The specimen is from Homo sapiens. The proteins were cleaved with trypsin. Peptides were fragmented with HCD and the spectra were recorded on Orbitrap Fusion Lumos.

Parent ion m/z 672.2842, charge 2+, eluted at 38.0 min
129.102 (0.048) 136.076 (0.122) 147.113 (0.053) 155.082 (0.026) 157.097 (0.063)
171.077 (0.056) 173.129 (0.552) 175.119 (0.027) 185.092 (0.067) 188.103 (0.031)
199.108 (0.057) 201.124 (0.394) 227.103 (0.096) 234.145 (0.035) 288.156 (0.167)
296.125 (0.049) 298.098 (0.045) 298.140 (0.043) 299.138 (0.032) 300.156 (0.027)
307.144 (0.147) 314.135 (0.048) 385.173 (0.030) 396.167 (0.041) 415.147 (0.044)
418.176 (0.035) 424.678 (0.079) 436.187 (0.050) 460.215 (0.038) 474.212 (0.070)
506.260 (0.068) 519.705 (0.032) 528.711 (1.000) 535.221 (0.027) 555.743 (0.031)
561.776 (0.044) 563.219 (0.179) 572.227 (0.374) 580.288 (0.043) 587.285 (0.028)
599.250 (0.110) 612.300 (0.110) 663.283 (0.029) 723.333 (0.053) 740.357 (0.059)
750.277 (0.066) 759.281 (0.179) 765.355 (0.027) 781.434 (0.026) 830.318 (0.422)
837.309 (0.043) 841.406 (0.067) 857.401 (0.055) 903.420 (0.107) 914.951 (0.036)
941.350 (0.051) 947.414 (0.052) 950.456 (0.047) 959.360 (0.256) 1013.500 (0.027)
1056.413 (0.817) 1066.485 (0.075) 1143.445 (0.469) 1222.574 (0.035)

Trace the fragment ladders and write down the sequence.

Precursor at m/z 672.2842 and 2+, hence neutral mass 1342.554 Da.

The y ladder begins at 19.018 (water plus a proton) and is read from the C-terminus:
y1 147.113: +128.095 = K
y2 307.144: +160.031 = C(+57.02)
y3 436.187: +129.043 = E
y4 599.250: +163.063 = Y
y5 759.281: +160.031 = C(+57.02)
y6 830.318: +71.037 = A
y7 959.360: +129.042 = E
y8 1056.413: +97.053 = P
y9 1143.445: +87.032 = S
The gap from the last y ion to the whole peptide (MH+) is 200.12, which corresponds to possibly L/I + S, or T + V (order not shown)

Reading the b ions from the N-terminus, with a proton (1.007) as the start:
b2 201.124: +200.117 = possibly L/I + S, or T + V (order not shown)
b3 288.156: +87.032 = S

Sequence with mass gaps: {200.117}SPEAC(+57.02)YEC(+57.02)K.

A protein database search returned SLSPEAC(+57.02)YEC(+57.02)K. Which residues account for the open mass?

The gap of 200.117 is SL, calculated 200.116.
Its calculated mass is 1342.553 Da, and the precursor gives 1342.554.

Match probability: 99%
Annotated peaks:
147.113  y1
307.144  y2
436.187  y3
599.250  y4
759.281  y5
830.318  y6
959.360  y7
1056.413  y8
528.711  y8++
1143.445  y9
572.227  y9++
201.124  b2
288.156  b3
129.102  y1-H2O
418.176  y3-H2O
941.350  y7-H2O
519.705  y8-H2O++
563.219  y9-H2O++
173.129  a2
663.283  parent-H2O++
157.097  SP-CO internal
185.092  SP internal
199.108  PE-CO internal
227.103  PE internal
296.125  SPE-H2O internal
298.140  PEA internal
314.135  SPE internal
385.173  SPEA internal
750.277  PEAC(+57.02)YE internal
136.076  imm. Y